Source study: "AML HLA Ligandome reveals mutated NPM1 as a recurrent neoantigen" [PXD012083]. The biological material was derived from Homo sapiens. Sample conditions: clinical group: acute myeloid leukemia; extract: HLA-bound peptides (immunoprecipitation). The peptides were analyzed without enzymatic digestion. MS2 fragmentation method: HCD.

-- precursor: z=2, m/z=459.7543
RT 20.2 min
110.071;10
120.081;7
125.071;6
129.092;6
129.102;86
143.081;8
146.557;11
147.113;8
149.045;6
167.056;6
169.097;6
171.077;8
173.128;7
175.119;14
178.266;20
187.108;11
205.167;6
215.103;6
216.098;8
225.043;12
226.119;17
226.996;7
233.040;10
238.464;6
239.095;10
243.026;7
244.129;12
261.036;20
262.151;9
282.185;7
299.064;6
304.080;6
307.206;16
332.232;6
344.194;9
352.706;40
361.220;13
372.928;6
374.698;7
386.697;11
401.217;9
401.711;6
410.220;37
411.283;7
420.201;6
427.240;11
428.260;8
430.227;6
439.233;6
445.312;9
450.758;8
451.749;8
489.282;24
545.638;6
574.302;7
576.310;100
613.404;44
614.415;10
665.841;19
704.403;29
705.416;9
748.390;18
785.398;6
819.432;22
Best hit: VDKSQVSR (confidence 99%)
PTMs: none
Molecular formula: C37H67N13O14
Calculated monoisotopic mass: 917.4930 Da
Mass error: +1.1 ppm
Backbone bonds with an ion: 7 of 7
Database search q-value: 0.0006
Protein: Lethal(3)malignant brain tumor-like protein 2 (L3MBTL2, Q969R5)
Taxon: Homo sapiens
Measured neutral mass: 917.494 Da
Labelled peaks: 175.119: y_1; 262.151: y_2; 361.220: y_3; 489.282: y_4; 576.310: y_5; 704.403: y_6; 352.706: y_6++; 819.432: y_7; 410.220: y_7++; 215.103: b_2; 430.227: b_4; 344.194: y_3-NH3; 401.217: y_7-H2O++; 187.108: a_2